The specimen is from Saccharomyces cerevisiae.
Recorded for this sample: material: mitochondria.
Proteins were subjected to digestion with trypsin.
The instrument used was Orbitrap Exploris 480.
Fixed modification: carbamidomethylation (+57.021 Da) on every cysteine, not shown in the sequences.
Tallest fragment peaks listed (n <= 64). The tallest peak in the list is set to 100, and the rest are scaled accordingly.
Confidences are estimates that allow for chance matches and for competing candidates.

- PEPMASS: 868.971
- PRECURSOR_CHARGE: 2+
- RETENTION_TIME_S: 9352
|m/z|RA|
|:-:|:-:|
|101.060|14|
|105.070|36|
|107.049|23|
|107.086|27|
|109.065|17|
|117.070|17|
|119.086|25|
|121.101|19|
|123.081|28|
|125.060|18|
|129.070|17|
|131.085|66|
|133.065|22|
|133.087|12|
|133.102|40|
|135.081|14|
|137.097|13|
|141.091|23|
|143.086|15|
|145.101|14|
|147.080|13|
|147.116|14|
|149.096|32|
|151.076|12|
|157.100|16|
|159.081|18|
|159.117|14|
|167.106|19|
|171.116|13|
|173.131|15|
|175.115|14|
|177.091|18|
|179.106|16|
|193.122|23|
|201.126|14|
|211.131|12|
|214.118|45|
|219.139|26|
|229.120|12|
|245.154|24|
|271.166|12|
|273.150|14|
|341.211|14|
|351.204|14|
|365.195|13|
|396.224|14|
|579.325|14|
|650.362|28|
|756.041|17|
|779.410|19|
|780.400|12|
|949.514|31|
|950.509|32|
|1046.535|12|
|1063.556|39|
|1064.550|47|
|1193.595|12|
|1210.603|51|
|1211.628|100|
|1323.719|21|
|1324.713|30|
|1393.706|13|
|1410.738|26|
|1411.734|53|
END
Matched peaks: 365.20 y2, 579.33 y4, 650.36 y5, 779.41 y6, 949.51 y8, 1063.56 y9, 1210.60 y10, 1323.72 y11, 1410.74 y12, 214.12 b3, 1046.54 y9-NH3, 1193.60 y10-NH3, 1393.71 y12-NH3, 396.22 b5-H2O, 950.51 y8 13C, 1064.55 y9 13C, 1324.71 y11 13C
Suggested sequence: GGVLSLFNGLEATIW(+3.99)R (strong, 90%)
Mods: oxidation to kynurenine on W15; Share of listed intensity explained: 30%; Bond coverage: 10 of 15; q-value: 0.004; Protein match: Mitochondrial 2-oxodicarboxylate carrier 1 (ODC1, Q03028); Taxon: Saccharomyces cerevisiae; Precursor neutral mass: 1735.927 Da; Order not fixed by the main ion series: G1-V3, G9-L10, T13-I14, W15-R16